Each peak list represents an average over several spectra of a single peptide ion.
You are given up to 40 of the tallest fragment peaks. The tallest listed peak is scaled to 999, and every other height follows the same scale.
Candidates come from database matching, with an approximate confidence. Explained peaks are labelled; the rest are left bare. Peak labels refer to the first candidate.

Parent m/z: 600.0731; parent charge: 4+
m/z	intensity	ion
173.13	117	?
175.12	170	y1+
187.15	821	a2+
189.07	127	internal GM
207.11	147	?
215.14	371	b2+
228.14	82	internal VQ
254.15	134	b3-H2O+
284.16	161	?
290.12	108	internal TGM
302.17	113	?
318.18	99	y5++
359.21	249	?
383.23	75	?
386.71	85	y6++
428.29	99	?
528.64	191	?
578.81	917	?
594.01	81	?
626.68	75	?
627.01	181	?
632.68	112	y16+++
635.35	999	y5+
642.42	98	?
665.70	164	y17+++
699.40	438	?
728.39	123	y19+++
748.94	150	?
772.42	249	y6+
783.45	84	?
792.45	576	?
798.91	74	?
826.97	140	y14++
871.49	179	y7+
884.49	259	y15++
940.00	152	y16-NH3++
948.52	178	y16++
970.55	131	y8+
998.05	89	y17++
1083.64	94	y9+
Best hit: LTGMVQDAQQNKLVVHPYTVR (confidence 99%)
Calculated mass: 2396.2634 Da
Share of listed intensity explained: 56%
From protein: Glycerophosphodiester phosphodiesterase, periplasmic (glpQ, P09394)
Protein positions: 296-316
Residues whose order the peaks leave open: L1-T2, G3-M4, A8-K12, P17-V20

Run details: The sample originates from Escherichia coli. Fragmentation type: HCD.